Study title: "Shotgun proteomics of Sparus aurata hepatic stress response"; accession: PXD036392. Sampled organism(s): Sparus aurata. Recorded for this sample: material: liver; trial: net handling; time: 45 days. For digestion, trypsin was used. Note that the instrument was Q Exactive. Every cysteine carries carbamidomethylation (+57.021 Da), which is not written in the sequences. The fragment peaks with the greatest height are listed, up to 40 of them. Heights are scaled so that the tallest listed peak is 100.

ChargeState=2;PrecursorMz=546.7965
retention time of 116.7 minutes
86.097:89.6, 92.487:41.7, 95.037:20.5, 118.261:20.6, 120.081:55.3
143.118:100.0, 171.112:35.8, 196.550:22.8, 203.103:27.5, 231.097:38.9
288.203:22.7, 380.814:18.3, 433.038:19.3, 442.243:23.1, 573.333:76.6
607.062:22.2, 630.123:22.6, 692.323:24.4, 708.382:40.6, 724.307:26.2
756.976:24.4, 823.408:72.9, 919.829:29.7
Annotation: 288.203: y_2+ +IR, 708.382: y_5+ +CFL, 823.408: y_6+ +D, 171.112: b_2+ +GL, 143.118: a_2+, 86.097: immonium L/I, 120.081: immonium F
Ranked matches:
- GLVDCFLIR (0.99)
Calculated mass: 1091.5798 Da | Precursor error: -1.2 ppm | Share of listed intensity explained: 48% | Bonds covered: 4 of 8 | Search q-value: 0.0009 | Stretches of unproven order: G1-L2, C5-L7, I8-R9